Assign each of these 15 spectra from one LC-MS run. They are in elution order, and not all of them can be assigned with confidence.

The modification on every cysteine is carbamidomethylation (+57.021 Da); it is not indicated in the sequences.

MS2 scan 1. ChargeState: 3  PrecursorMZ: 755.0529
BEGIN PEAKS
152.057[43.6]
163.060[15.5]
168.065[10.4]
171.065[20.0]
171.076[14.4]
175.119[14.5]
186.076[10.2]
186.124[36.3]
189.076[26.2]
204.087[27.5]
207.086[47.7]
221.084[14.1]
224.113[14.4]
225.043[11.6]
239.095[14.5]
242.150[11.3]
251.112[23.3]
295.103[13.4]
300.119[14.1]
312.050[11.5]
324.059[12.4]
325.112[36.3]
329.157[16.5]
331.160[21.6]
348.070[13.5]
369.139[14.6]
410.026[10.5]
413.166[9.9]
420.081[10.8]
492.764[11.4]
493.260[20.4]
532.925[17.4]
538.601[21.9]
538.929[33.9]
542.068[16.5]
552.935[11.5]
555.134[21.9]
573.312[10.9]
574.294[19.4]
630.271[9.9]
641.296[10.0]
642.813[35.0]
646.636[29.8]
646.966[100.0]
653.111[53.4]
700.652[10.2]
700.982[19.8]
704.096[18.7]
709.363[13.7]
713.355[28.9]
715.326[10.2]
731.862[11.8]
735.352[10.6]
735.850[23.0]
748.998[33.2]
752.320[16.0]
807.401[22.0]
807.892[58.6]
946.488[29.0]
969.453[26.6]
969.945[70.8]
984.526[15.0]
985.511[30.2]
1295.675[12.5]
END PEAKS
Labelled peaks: 175.119 y1, 713.355 y6, 1295.675 y12, 946.488 y18 2+
Proposed sequence: GEGKPQGEGKPASQAKPESQPR
Probability: 60%
Alternatives: something unlisted (prob. 40%)

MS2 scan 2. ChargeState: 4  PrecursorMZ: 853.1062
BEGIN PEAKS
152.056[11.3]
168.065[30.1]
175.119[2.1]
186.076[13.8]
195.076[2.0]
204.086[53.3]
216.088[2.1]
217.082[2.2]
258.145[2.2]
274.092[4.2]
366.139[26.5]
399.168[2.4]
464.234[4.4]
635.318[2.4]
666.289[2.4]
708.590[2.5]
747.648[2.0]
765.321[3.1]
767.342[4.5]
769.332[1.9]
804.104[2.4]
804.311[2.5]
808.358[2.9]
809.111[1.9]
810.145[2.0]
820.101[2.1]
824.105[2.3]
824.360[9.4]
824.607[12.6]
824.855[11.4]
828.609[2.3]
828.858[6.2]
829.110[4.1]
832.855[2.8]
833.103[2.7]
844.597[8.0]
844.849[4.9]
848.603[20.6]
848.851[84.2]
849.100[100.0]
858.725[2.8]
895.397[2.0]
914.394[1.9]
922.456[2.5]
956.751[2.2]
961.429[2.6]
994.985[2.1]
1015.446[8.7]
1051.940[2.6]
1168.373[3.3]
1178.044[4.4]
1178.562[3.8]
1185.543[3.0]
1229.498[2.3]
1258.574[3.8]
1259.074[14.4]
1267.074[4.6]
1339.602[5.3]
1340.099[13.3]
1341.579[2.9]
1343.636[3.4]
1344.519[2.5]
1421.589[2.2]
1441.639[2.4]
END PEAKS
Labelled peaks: 464.234 y4, 666.289 y6, 767.342 y7, 895.397 y8, 1229.498 y11, 1344.519 y12, 765.321 y14 2+, 1051.940 y19 2+, 956.751 y27 3+, 258.145 y2-H2O, 828.609 precursor-H3PO4 4+, 848.603 precursor-H2O 4+, 848.851 precursor-NH3 4+, 828.858 precursor-H3PO4 4+ M+1, 829.110 precursor-H3PO4 4+ M+2, 849.100 precursor-NH3 4+ M+1
Proposed sequence: QM[Oxidation]S[Phospho]VKGDGGITHSEEIN[Deamidated]GKDSSCQTSDSTEK
Probability: 90%
Alternatives: none found
Mass error: -0.4 ppm; Matched intensity: 44%; Bond coverage: 9 of 30

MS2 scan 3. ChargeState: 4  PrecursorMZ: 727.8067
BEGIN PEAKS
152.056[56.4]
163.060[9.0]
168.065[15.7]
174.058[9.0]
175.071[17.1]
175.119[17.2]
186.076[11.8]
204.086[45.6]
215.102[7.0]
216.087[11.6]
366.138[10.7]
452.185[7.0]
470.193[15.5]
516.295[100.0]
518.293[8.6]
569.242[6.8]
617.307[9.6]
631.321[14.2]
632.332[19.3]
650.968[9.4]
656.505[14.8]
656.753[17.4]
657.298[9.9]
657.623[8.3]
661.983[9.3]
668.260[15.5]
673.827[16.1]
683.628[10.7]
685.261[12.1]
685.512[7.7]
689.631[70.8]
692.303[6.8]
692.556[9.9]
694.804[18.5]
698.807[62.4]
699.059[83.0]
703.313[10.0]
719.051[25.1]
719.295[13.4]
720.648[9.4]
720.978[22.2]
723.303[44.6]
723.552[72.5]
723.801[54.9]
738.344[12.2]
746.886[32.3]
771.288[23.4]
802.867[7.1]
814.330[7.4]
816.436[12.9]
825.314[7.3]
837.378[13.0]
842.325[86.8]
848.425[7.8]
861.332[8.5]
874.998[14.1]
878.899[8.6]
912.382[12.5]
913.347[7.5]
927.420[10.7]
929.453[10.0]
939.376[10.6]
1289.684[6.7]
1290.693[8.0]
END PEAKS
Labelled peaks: 175.119 y1, 516.295 y4, 631.321 y5, 816.436 y7, 673.827 y12 2+, 738.344 y13 2+, 802.867 y14 2+, 689.631 y18 3+, 175.071 b2, 771.288 b7, 842.325 b8, 939.376 b9, 470.193 b9 2+, 569.242 b11 2+, 837.378 y15-H3PO4 2+, 814.330 a8, 703.313 precursor-H3PO4 4+, 723.303 precursor-H2O 4+, 723.552 precursor-NH3 4+, 452.185 NHEA internal, 723.801 precursor-NH3 4+ M+1
Proposed sequence: SSTDNHEAPPTS[Phospho]EENSSNQGKDPMIR
Probability: 85%
Alternatives: something unlisted (prob. 15%)
Mass error: -0.0 ppm; Matched intensity: 46%; Bond coverage: 12 of 25; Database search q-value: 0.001

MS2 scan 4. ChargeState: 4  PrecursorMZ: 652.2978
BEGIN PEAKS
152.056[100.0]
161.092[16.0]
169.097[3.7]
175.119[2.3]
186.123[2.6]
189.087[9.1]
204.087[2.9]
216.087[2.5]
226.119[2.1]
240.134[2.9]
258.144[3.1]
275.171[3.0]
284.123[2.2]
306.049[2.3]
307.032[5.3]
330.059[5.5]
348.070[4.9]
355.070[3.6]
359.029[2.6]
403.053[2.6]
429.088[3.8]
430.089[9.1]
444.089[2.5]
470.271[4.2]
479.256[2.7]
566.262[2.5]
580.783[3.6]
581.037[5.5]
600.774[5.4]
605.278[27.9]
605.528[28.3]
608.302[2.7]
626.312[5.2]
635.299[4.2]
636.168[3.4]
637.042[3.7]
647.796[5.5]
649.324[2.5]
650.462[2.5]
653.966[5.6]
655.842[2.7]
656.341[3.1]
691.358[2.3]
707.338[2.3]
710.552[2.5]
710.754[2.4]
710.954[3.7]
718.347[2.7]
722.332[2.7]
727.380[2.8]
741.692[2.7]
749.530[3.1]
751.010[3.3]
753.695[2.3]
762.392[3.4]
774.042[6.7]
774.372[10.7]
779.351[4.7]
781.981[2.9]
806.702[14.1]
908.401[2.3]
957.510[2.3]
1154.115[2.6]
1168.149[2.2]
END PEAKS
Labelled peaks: 275.171 y2, 635.299 y6, 722.332 y7, 779.351 y8, 908.401 y9, 806.702 y22 3+, 605.278 y22 4+, 189.087 b2, 161.092 a2, 258.144 a3, 647.796 precursor-H2O 4+, 605.528 y22 4+ M+1
Proposed sequence: TSPADGKPRLS[Phospho]LHEEEGSSGSEQK
Probability: 65%
Alternatives: TS[Phospho]PADGKPRLSLHEEEGSSGSEQK (prob. 5%); something unlisted (prob. 30%)

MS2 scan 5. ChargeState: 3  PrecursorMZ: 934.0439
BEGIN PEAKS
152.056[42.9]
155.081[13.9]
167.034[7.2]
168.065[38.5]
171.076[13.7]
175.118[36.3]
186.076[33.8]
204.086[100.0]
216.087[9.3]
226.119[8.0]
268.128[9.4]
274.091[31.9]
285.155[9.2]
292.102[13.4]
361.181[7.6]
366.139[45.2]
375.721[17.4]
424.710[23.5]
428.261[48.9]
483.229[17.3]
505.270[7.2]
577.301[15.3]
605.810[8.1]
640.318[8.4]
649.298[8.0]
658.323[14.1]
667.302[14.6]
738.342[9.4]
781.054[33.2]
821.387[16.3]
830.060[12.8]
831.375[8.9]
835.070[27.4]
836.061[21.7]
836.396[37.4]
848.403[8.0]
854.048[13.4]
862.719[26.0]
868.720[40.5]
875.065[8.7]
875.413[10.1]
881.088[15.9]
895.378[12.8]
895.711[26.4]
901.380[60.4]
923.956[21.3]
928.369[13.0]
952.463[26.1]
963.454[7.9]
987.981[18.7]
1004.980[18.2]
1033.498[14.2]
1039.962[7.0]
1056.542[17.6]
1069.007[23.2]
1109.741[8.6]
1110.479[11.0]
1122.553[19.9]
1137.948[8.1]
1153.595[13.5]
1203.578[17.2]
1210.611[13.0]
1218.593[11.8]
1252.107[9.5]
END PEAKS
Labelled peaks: 175.118 y1, 428.261 y4, 848.403 y7, 424.710 y7 2+, 375.721 y7-H3PO4 2+, 483.229 b5-H3PO4, 831.375 b8-H3PO4, 1137.948 b20-H3PO4 2+, 901.380 precursor-H3PO4 3+, 928.369 precursor-NH3 3+
Proposed sequence: RAAS[Phospho]DGQYENQSPEATS[Phospho]PRS[Phospho]PGVR
Probability: 55%
Alternatives: RAAS[Phospho]DGQYENQS[Phospho]PEATSPRS[Phospho]PGVR (prob. 20%); RAAS[Phospho]DGQY[Phospho]ENQSPEATSPRS[Phospho]PGVR (prob. 5%); something unlisted (prob. 20%)

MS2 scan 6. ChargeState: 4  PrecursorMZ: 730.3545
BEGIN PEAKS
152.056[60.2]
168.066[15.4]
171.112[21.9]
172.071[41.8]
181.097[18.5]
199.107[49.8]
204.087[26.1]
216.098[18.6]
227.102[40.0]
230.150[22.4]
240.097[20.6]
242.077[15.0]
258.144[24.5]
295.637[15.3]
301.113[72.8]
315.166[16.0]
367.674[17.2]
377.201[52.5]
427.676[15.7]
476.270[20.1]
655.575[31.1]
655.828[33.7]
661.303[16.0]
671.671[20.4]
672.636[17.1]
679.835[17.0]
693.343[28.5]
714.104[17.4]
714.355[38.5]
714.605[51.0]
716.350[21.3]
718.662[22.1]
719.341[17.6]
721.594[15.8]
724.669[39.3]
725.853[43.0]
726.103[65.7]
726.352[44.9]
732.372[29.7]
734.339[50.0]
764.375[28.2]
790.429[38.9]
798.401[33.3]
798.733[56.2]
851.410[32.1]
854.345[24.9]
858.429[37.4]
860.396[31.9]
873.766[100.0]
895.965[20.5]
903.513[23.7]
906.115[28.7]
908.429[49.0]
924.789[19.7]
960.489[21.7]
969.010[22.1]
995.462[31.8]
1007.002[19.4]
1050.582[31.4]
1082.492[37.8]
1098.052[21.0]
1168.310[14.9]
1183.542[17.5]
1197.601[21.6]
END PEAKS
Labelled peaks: 377.201 y3, 476.270 y4, 790.429 y7, 903.513 y8, 1050.582 y9, 693.343 y24 4+, 854.345 b8, 427.676 b8 2+, 258.144 y2-H2O, 895.965 y15-NH3 2+, 181.097 b2-CH4SO, 661.303 b7-CH4SO, 714.104 precursor-CH4SO 4+, 725.853 precursor-NH3 4+, 714.355 precursor-CH4SO 4+ M+1, 714.605 precursor-CH4SO 4+ M+2, 726.103 precursor-NH3 4+ M+1, 726.352 precursor-NH3 4+ M+2
Proposed sequence: M[Oxidation]PSHQGAEQQQQQHHVFISQVVTEK at M+1
Probability: 65%
Alternatives: MP[Oxidation]SHQGAEQQ[Deamidated]QQQHHVFISQVVTEK (prob. 5%); something unlisted (prob. 30%)

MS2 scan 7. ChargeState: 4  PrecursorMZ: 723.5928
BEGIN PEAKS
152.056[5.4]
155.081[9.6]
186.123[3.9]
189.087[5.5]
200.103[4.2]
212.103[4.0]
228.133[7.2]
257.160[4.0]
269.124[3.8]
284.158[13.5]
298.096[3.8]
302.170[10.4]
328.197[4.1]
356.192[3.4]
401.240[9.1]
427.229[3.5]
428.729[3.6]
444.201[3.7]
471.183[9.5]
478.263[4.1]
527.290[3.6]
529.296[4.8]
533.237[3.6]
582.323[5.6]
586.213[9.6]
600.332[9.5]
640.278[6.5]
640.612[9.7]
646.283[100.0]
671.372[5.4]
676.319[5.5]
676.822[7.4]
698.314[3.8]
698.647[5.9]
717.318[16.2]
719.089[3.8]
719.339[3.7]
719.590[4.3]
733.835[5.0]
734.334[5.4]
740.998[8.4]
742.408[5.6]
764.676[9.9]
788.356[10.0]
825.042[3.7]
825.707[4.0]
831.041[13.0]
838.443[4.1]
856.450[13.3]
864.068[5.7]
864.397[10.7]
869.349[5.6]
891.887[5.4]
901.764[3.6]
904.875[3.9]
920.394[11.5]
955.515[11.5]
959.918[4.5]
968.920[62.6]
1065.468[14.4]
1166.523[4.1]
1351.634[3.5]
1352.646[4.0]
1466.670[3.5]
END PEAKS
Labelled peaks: nothing assigned
Proposed sequence: none found

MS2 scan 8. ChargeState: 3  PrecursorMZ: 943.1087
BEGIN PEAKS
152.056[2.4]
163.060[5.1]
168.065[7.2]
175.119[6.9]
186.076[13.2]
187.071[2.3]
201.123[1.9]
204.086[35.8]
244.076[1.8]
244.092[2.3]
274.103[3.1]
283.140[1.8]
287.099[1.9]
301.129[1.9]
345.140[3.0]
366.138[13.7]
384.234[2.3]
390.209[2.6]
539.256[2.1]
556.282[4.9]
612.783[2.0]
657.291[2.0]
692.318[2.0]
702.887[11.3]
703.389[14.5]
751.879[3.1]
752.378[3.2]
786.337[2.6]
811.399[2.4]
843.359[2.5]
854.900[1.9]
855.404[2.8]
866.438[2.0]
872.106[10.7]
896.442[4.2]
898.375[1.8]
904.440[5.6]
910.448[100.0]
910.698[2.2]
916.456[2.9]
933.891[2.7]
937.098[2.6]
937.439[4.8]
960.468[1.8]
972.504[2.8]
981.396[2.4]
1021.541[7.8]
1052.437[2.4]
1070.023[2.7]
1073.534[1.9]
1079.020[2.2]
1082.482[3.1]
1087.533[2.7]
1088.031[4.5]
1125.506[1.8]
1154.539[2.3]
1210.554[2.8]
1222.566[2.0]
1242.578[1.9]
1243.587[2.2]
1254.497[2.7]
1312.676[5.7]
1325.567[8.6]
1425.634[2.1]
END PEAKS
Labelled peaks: 175.119 y1, 390.209 y3, 751.879 y14 2+, 287.099 b4, 657.291 b7, 786.337 b8, 843.359 b9, 1082.482 b12, 1210.554 b14, 1325.567 b15, 854.900 b19 2+, 1087.533 b24 2+, 556.282 y5-H3PO4, 811.399 y8-H3PO4, 1021.541 y10-H3PO4, 702.887 y14-H3PO4 2+, 972.504 y21-H3PO4 2+, 1079.020 b24-NH3 2+, 910.448 precursor-H3PO4 3+, 937.098 precursor-H2O 3+, 937.439 precursor-NH3 3+, 187.071 EG internal, 244.092 AGD internal, 384.234 GLGR internal, 703.389 y14-H3PO4 2+ M+1, 752.378 y14 2+ M+1, 855.404 b19 2+ M+1, 1088.031 b24 2+ M+1
Proposed sequence: DGGGVRDEGPAAAGDGLGRPLGPTPS[Phospho]QSR
Probability: 75%
Alternatives: DGGGVRDEGPAAAGDGLGRPLGPTPSQS[Phospho]R (prob. 10%); DGGGVRDEGPAAAGDGLGRPLGPT[Phospho]PSQSR (prob. 5%)

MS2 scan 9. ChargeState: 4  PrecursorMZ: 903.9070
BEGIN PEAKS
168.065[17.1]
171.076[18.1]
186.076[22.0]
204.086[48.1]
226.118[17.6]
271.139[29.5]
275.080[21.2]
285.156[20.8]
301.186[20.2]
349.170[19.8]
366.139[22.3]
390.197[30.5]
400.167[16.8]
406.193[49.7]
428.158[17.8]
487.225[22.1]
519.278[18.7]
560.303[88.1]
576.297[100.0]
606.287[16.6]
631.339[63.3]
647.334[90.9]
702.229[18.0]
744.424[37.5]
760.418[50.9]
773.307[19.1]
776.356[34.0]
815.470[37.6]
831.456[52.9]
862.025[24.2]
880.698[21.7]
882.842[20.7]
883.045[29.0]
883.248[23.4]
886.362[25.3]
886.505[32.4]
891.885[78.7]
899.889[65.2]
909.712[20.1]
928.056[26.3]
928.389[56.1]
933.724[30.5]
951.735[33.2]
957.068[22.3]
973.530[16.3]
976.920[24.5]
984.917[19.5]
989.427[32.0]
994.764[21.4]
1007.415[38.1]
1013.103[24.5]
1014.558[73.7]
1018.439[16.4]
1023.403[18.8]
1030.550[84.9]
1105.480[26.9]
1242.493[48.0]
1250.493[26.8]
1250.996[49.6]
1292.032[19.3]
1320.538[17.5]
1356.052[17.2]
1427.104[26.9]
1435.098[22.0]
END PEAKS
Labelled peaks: nothing assigned
Proposed sequence: no peptide assigned

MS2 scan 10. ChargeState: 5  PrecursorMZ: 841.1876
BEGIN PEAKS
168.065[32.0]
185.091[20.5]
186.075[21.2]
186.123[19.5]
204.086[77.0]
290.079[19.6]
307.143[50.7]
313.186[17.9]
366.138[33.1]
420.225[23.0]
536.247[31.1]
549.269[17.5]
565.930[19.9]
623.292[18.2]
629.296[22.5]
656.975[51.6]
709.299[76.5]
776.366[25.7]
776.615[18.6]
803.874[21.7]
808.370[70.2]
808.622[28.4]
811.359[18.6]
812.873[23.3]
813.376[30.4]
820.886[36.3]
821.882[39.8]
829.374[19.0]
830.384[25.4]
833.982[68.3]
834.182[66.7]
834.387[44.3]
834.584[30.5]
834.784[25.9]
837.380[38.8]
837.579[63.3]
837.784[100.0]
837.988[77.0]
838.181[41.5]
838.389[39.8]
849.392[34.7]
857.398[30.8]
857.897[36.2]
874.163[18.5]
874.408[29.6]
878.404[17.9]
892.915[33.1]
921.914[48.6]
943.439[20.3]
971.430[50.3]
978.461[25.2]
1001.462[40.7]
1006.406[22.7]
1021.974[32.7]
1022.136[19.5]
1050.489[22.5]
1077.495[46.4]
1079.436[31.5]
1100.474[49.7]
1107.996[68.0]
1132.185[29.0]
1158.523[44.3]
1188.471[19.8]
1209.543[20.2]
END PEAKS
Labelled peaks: 307.143 y2, 420.225 y3, 549.269 y4, 709.299 y5, 808.370 y6, 971.430 y7, 1100.474 y8, 820.886 y13 2+, 878.404 y14 2+, 921.914 y15 2+, 978.461 y16 2+, 1021.974 y17 2+, 1050.489 y18 2+, 1107.996 y19 2+, 1158.523 y20 2+, 829.374 b7, 821.882 b15 2+, 857.398 b16 2+, 892.915 b17 2+, 943.439 b18 2+, 629.296 b18 3+, 1001.462 b29 3+, 1077.495 b31 3+, 811.359 b7-H2O, 812.873 b15-H2O 2+, 837.380 precursor-H2O 5+, 837.579 precursor-NH3 5+, 185.091 PS internal, 186.123 GK internal, 290.079 CE internal, 313.186 PSK internal, 813.376 b15-H2O 2+ M+1, 830.384 b7 M+1, 837.784 precursor-NH3 5+ M+1, 837.988 precursor-NH3 5+ M+2, 838.181 precursor-NH3 5+ M+3, 857.897 b16 2+ M+1
Proposed sequence: EEGKQQEKPEGAETTAATTN[Deamidated]GSLSDPSKEVEYVCELCK at M+1
Probability: 90%
Alternatives: none found
Matched intensity: 62%; Bond coverage: 20 of 37

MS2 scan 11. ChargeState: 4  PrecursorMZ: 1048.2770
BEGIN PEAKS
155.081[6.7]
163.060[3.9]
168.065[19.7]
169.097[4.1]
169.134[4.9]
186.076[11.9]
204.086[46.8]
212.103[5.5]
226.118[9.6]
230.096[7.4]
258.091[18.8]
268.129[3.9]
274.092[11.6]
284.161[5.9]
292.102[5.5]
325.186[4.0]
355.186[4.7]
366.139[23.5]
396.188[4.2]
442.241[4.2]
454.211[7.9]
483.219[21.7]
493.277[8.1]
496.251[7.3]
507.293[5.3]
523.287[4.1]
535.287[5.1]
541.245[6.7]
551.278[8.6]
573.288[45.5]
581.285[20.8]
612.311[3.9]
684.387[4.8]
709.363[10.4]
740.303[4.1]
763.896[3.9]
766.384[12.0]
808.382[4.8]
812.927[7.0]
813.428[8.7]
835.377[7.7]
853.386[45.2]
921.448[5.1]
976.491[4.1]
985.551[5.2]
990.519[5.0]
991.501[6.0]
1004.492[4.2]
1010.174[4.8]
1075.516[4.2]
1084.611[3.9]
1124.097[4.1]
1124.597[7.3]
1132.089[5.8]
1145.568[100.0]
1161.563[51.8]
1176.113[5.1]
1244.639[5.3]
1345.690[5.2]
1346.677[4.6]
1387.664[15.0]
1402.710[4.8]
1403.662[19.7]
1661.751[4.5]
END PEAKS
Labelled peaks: nothing assigned
Proposed sequence: no reliable match

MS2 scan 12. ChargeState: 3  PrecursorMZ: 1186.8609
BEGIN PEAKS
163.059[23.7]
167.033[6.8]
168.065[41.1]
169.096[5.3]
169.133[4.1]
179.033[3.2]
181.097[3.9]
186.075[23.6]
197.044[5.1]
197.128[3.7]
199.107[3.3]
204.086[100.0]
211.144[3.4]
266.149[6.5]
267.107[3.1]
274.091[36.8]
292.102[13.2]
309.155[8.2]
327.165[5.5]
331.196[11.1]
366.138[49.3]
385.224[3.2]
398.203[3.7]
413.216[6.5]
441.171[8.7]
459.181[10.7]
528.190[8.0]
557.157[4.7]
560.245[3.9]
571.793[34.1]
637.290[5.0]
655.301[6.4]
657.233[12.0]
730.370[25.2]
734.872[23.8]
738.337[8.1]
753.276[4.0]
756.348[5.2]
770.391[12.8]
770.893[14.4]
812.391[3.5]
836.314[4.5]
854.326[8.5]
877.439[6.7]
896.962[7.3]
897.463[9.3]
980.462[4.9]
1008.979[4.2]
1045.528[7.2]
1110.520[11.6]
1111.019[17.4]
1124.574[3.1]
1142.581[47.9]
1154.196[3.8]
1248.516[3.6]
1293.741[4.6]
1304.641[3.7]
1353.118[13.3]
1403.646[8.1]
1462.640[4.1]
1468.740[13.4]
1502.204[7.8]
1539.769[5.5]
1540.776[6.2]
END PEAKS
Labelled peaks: 331.196 y3, 730.370 y7, 877.439 y8, 1045.528 y10, 1142.581 y11, 571.793 y11 2+, 1468.740 y14, 734.872 y14 2+, 1539.769 y15, 770.391 y15 2+, 896.962 y18 2+, 980.462 y19 2+, 1353.118 y25 2+, 1403.646 y26 2+, 557.157 b5, 753.276 b7, 854.326 b8, 1124.574 y11-H2O, 459.181 b5-H3PO4, 655.301 b7-H3PO4, 756.348 b8-H3PO4, 836.314 b8-H2O, 1154.196 precursor-H3PO4 3+, 266.149 PPA internal, 309.155 PTQ-H2O internal, 327.165 PTQ internal, 398.203 APTQ internal, 413.216 PPAF internal, 560.245 PVS[Phospho]PV internal, 770.893 y15 2+ M+1, 897.463 y18 2+ M+1, 1540.776 y15 M+1
Proposed sequence: S[Phospho]SSSQPVTPVS[Phospho]PVWS[Phospho]PGVAPTQPPAFPTSNPSK
Probability: 40%
Alternatives: SSSS[Phospho]QPVTPVS[Phospho]PVWS[Phospho]PGVAPTQPPAFPTSNPSK (prob. 20%); SS[Phospho]SSQPVTPVS[Phospho]PVWS[Phospho]PGVAPTQPPAFPTSNPSK (prob. 15%); SSS[Phospho]SQPVTPVS[Phospho]PVWS[Phospho]PGVAPTQPPAFPTSNPSK (prob. 15%)

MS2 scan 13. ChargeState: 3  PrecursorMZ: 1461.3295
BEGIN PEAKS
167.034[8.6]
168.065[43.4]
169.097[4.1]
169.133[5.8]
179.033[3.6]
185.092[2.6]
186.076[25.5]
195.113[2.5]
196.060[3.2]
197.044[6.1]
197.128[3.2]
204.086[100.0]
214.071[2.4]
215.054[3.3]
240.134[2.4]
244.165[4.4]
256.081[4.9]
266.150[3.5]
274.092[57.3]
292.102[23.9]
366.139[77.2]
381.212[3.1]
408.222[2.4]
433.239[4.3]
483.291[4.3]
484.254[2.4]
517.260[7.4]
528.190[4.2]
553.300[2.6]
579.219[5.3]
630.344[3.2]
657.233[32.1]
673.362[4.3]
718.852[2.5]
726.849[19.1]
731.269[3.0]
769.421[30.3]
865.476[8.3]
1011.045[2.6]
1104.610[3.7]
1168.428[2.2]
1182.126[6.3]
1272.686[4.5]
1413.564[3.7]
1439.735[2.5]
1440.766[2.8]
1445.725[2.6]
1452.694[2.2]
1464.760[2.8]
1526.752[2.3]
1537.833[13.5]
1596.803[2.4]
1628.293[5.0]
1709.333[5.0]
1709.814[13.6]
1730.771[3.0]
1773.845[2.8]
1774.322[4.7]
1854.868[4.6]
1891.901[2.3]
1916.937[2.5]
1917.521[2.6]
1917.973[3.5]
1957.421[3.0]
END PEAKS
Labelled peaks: 266.150 y4 2+, 630.344 y5, 1526.752 y13, 1709.333 y31 2+
Proposed sequence: TEAESNSNMRCTCRIIEDGDGAGAGTTVNNLEETPVIENR at M+1
Probability: 60%
Alternatives: something unlisted (prob. 40%)

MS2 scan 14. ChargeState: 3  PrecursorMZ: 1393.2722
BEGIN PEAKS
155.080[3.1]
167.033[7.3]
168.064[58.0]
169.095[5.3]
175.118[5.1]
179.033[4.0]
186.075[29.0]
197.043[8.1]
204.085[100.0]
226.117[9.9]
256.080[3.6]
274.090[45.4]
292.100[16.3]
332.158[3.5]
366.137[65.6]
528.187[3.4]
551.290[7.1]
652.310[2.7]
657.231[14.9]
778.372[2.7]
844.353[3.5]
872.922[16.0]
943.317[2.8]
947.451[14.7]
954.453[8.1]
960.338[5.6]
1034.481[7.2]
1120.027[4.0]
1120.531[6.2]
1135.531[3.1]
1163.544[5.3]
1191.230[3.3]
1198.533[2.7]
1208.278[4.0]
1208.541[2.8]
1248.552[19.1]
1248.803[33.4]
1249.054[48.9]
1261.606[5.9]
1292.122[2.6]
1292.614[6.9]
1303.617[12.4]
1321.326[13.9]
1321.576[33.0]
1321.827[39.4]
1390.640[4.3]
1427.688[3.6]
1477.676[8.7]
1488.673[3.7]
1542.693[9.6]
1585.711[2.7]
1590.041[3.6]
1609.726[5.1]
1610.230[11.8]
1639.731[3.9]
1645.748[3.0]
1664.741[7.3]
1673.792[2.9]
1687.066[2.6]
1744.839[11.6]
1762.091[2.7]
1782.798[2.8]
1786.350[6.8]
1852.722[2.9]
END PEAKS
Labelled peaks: 175.118 y1, 551.290 y5, 947.451 y9, 1034.481 y10, 1135.531 y11, 1303.617 y13, 652.310 y13 2+, 1390.640 y14, 1477.676 y15, 1744.839 y18, 872.922 y18 2+, 954.453 y19 2+, 1120.027 y22 2+, 1163.544 y23 2+, 1261.606 y25 2+, 1609.726 y31 2+, 1321.576 y38 3+, 960.338 b9, 943.317 b9-NH3, 1120.531 y22 2+ M+1, 1610.230 y31 2+ M+1
Proposed sequence: QSS[Phospho]ASGYQAPST[Phospho]PSFPVSPAYYPGLSSPATSPSPDSAAFR
Probability: 15%
Alternatives: QS[Phospho]SASGYQAPST[Phospho]PSFPVSPAYYPGLSSPATSPSPDSAAFR (prob. 10%); QSS[Phospho]ASGYQAPS[Phospho]TPSFPVSPAYYPGLSSPATSPSPDSAAFR (prob. 10%); QSS[Phospho]ASGYQAPSTPS[Phospho]FPVSPAYYPGLSSPATSPSPDSAAFR (prob. 10%); something unlisted (prob. 55%)

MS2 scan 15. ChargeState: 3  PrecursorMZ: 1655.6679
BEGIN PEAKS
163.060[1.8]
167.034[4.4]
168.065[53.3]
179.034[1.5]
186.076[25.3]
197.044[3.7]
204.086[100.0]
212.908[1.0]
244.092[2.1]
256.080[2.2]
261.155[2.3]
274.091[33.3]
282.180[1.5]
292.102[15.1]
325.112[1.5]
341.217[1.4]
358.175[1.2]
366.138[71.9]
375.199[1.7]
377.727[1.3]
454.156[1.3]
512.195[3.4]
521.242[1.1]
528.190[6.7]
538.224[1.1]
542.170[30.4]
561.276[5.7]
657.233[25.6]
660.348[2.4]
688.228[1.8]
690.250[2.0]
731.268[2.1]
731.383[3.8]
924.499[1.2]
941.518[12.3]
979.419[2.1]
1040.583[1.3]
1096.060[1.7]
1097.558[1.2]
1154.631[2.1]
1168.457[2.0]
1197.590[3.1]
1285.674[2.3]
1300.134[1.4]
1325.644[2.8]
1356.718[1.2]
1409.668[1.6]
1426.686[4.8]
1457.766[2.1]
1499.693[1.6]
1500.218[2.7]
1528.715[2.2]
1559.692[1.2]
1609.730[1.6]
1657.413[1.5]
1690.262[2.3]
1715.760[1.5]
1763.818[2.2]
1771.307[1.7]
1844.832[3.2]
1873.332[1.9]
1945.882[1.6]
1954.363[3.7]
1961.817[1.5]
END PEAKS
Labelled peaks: 261.155 y3, 375.199 y4, 561.276 y5, 660.348 y6, 731.383 y7, 941.518 y9, 1040.583 y10, 1154.631 y11, 1285.674 y12, 1356.718 y13, 1457.766 y14, 1096.060 y20 2+, 358.175 y4-NH3, 924.499 y9-NH3
Proposed sequence: FQAY[Phospho]DWGS[Phospho]PVQNRM[Oxidation]HY[Phospho]DQS[Phospho]QPPYYNVTAMNVPIAVWNGGK
Probability: 20%
Alternatives: FQAY[Phospho]DWGS[Phospho]P[Oxidation]VQNRMHY[Phospho]DQS[Phospho]QPPYYNVTAMNVPIAVWNGGK (prob. 15%); FQAY[Phospho]DWGS[Phospho]PVQNRM[Oxidation]HYDQS[Phospho]QPPYY[Phospho]NVTAMNVPIAVWNGGK (prob. 5%); FQAY[Phospho]DWGS[Phospho]PVQNRM[Oxidation]HYDQS[Phospho]QPPY[Phospho]YNVTAMNVPIAVWNGGK (prob. 5%); something unlisted (prob. 55%)

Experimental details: The protease used was trypsin. The technique used to fragment the peptides was HCD.